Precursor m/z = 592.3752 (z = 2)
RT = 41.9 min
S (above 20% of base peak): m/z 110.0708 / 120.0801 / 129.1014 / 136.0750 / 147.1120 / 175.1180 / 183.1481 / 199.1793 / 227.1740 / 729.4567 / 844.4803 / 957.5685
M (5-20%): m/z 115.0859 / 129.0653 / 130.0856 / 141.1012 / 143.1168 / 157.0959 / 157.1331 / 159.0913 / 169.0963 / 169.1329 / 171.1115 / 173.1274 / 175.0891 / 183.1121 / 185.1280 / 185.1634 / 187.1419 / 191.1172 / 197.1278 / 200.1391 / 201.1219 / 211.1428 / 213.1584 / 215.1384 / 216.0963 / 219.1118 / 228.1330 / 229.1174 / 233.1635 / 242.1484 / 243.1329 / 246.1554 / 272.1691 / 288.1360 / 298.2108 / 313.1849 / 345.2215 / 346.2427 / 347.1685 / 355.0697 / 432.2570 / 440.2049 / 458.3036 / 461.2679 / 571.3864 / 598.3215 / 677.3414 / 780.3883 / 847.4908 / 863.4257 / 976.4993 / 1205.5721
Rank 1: LLLN[+0.9840]GTIIVAR - 0.99
Formula: C54H98N14O15 | Monoisotopic mass: 1182.7336 Da | Precursor mass error: +1.9 ppm | Share of listed intensity explained: 34% | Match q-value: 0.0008 | Observed mass: 1182.736 Da | Order taken from the database: G5-T6
Matched peaks:
y1	175.1180
a2	199.1793
b2	227.1740
y2	246.1554
y3	345.2215
y4	458.3036
y5	571.3864
y7	729.4567
y8	844.4803
y9	957.5685

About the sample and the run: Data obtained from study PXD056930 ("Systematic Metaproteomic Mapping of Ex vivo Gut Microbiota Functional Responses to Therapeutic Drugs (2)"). Recorded for this sample: organism: human gut metagenome; material: feces (ex vivo cultured gut microbiota). Proteins were cut into peptides with trypsin. Setup: Orbitrap Exploris 480, HCD.